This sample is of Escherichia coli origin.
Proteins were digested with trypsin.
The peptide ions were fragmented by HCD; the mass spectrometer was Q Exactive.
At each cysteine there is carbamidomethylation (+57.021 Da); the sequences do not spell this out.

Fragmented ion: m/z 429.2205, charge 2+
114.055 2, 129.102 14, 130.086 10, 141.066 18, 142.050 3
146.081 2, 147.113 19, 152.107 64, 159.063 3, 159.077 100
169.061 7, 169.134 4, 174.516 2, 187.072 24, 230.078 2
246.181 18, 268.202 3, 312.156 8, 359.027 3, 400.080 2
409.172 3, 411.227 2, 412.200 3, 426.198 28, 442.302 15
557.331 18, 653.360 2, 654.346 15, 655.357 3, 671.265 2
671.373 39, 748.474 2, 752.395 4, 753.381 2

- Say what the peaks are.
  y1 +K = 147.113, y2 +V = 246.181, y3 +K(+68.03) = 442.302, y4 +D = 557.331, y5 +N = 671.373, b2 +DA = 187.072, y1-H2O = 129.102, y1-NH3 = 130.086, y5-H2O = 653.360, y5-NH3 = 654.346, b2-H2O = 169.061, a2 = 159.077, int. ND = 230.078, int. DK(+68.03) = 312.156, int. DK(+68.03)V = 411.227, int. NDK(+68.03) = 426.198

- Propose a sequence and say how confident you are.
  DANDK(+68.03)VK [99%]

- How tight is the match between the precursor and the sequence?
  Calculated m/z 429.2218 implies an error of -3.0 ppm.